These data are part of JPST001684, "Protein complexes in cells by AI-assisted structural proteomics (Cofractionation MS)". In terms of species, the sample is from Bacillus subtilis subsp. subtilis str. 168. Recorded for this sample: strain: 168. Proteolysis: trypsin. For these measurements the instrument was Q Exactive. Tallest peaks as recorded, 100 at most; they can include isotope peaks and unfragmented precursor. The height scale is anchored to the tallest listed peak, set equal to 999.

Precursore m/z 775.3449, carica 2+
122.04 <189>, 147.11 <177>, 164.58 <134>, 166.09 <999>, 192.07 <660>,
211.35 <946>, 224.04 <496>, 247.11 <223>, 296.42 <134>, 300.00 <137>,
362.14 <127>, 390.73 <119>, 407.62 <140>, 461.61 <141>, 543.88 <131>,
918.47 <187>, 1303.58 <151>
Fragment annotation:
ion	m/z
y1	147.11
b2	247.11
b3	362.14
y11	1303.58
Interpretation: VM(ox)DENSAQTYTFK
Match confidence: strong
Chemical formula: C66H100N16O25S
Calculated mass: 1548.6766 Da
Precursor error: -0.9 ppm
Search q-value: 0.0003
Protein: Dihydrolipoyl dehydrogenase (pdhD, P21880)